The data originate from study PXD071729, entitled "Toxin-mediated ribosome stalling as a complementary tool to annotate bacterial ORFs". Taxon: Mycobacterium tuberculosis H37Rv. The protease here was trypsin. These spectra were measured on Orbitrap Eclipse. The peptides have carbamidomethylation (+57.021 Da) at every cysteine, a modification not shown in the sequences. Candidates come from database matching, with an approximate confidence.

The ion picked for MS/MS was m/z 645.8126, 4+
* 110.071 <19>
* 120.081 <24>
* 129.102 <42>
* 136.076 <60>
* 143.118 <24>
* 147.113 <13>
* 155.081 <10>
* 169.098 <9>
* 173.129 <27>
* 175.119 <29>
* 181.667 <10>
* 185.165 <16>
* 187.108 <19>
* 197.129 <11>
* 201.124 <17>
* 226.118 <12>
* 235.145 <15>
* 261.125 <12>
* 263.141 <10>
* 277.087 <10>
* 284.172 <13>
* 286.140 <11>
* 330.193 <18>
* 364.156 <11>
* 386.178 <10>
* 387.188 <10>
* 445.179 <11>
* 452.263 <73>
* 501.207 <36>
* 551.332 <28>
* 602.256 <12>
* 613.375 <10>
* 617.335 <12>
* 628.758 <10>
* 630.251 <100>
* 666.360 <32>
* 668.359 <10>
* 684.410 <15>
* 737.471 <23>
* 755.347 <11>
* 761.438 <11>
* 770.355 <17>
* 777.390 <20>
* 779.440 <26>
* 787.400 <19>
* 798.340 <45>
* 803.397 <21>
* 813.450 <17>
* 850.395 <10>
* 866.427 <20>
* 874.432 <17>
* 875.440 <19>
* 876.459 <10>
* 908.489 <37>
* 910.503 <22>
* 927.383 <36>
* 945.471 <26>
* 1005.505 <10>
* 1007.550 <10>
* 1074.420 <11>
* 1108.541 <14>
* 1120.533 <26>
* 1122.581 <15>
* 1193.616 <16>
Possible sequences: {"RNDDEPAEM(ox)LSIADVEIDVPAHK": "firm, 99%"}
Explained intensity: 54%
Cleavages seen: 17 of 22
Protein: DNA-binding response regulator MtrA (mtrA, P9WGM7)
Measured neutral mass: 2579.221 Da
Interpreted peaks:
  147.113 y1
  284.172 y2
  452.263 y4
  551.332 y5
  666.360 y6
  779.440 y7
  908.489 y8
  1007.550 y9
  1122.581 y10
  1193.616 y11
  386.178 b3
  501.207 b4
  630.251 b5
  364.156 b6^2
  798.340 b7
  927.383 b8
  1074.420 b9
  129.102 y1-H2O
  761.438 y7-H2O
  628.758 b11-H2O^2
  602.256 a5
  169.098 int PA
  173.129 int LS-CO
  197.129 int VP
  201.124 int LS
  277.087 int EM(ox)
  286.140 int ADV
  387.188 int SIAD
  445.179 int PAEM(ox)
  110.071 immonium H